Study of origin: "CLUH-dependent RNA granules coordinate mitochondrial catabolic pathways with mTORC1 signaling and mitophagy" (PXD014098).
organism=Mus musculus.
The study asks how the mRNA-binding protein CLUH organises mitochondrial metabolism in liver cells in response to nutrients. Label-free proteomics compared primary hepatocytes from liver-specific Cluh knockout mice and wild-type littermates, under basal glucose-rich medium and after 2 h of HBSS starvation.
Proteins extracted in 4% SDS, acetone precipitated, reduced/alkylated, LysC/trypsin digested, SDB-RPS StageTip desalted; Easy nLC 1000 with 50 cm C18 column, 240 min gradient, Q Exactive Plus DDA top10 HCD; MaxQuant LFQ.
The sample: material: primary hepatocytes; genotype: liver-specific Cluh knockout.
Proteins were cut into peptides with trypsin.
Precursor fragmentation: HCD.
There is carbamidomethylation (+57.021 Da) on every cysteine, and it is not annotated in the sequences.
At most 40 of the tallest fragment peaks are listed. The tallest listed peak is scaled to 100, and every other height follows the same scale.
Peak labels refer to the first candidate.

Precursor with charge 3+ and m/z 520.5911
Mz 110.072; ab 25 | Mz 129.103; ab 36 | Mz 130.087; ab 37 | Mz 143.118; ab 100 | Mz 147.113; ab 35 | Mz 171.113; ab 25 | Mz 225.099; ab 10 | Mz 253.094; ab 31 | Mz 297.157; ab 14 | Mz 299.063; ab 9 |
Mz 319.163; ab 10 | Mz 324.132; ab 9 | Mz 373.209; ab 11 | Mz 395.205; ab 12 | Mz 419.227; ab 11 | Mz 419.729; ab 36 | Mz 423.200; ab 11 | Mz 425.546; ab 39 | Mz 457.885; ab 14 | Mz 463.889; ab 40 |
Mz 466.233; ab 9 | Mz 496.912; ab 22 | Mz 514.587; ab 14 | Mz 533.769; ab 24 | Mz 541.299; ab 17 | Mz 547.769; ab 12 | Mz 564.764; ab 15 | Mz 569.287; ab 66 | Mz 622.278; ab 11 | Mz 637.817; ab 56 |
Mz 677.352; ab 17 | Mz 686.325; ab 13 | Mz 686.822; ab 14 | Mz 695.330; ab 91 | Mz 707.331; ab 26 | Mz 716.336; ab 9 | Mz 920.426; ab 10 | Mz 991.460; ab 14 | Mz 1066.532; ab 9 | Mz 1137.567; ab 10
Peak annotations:
  147.113 y1
  319.163 y3
  466.233 y4
  1066.532 y9
  533.769 y9^2
  1137.567 y10
  569.287 y10^2
  637.817 y11^2
  425.546 y11^3
  463.889 y12^3
  496.912 y13^3
  171.113 b2
  423.200 b4
  547.769 b10^2
  707.331 b13^2
  129.103 y1-H2O
  130.087 y1-NH3
  686.325 y12-H2O^2
  686.822 y12-NH3^2
  143.118 a2
  395.205 a4
  514.587 p-H2O^3
  225.099 int. DH-CO
  253.094 int. DH
  324.132 int. DHA
  110.072 imm H
Top hit: AVDHATNRTQFGDK (confidence 0.99)
Modified residues: none
Calculated mass: 1558.7488 Da
Backbone bonds with an ion: 8 of 13
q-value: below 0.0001
Source protein: Very long-chain specific acyl-CoA dehydrogenase, mitochondrial (Acadvl, P50544)
Residues: 360-373
Protein's organism: Mus musculus
Order not shown by the fragments: T6-Q10, G12-D13